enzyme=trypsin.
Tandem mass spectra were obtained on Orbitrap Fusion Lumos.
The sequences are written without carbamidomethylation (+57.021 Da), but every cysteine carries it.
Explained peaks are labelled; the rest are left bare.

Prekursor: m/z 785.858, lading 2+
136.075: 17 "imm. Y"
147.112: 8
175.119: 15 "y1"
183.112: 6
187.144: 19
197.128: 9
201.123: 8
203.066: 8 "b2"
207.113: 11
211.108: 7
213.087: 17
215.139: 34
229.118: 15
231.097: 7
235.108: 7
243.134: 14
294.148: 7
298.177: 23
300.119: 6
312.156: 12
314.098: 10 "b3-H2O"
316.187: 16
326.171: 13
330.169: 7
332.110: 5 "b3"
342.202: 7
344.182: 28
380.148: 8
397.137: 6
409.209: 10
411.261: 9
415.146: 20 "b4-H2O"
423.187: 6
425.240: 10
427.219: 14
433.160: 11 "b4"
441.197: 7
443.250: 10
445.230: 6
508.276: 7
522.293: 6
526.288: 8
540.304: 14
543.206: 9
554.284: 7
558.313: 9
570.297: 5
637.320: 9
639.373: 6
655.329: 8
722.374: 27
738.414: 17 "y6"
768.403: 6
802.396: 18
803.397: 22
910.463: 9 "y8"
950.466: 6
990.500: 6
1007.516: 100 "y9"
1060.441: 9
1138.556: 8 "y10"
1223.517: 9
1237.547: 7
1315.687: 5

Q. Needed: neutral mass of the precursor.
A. 1569.701 Da [(m/z − 1.00728) × 2].

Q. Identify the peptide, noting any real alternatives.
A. DSETMPGN(deam)YSLSIR
Estimated probability: 0.98

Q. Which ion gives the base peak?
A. m/z 1007.516 is y9: the last 9 residues (PGNYSLSIR), charge 1+.